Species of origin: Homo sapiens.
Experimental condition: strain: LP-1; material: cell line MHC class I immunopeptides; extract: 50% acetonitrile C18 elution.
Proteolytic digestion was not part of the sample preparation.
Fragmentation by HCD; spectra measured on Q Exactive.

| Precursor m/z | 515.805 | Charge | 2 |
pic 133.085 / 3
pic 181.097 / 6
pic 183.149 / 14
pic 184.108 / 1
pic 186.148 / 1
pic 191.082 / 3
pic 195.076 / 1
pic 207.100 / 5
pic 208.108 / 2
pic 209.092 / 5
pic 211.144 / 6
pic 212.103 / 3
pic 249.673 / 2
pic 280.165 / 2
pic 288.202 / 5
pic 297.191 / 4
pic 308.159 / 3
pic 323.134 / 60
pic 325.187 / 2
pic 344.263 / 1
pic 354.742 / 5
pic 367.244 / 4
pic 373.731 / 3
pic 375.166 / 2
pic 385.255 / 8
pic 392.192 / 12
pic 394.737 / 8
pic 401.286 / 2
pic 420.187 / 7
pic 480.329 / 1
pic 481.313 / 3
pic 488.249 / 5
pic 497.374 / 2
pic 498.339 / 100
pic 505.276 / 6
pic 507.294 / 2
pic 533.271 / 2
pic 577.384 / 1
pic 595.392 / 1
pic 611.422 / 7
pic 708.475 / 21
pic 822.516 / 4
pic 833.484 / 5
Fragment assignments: [(181.10, "a2"), (183.15, "internal PL-CO"), (184.11, "internal PN-CO"), (191.08, "b2-H2O"), (209.09, "b2"), (211.14, "internal PL"), (212.10, "internal PN"), (249.67, "y4^2+"), (288.20, "y2"), (323.13, "b3"), (325.19, "internal NPL"), (354.74, "y6^2+"), (367.24, "internal PLR"), (392.19, "a4"), (401.29, "y3"), (420.19, "b4"), (480.33, "y4-H2O"), (481.31, "y4-NH3"), (498.34, "y4"), (505.28, "a5"), (507.29, "prec-NH3^2+"), (533.27, "b5"), (577.38, "internal PLPLR"), (611.42, "y5"), (708.48, "y6"), (822.52, "y7")]
Matches:
- [Gln->pyro-Glu]-QPNPLPLRL: near certain, 99%
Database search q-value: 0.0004
Source protein: Pericentriolar material 1 protein (PCM1, Q15154)